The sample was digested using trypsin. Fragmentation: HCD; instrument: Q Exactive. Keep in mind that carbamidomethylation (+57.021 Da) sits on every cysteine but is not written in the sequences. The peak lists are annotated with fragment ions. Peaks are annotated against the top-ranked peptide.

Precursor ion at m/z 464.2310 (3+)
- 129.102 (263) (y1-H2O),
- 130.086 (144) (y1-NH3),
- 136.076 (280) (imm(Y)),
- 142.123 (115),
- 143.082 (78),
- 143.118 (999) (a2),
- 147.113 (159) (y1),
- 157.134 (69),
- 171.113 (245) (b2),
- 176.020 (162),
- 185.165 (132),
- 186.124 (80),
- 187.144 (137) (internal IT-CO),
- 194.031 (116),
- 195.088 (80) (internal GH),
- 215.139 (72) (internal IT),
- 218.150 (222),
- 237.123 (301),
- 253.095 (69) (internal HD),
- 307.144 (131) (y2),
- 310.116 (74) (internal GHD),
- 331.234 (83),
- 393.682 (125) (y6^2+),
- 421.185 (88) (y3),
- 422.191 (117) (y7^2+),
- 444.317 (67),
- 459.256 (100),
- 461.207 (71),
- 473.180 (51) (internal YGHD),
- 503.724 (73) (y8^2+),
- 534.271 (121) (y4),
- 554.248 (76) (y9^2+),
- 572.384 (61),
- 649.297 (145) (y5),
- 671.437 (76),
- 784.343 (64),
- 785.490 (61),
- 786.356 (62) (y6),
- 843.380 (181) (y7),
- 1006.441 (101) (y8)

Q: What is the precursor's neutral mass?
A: 1389.671 Da, from (m/z − 1.00728) × 3.

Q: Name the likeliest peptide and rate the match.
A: AVITYGHDLNCK, confident, 99%

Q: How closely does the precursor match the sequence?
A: The error is +0.1 ppm, given a calculated m/z of 464.2310.

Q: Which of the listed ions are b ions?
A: b2.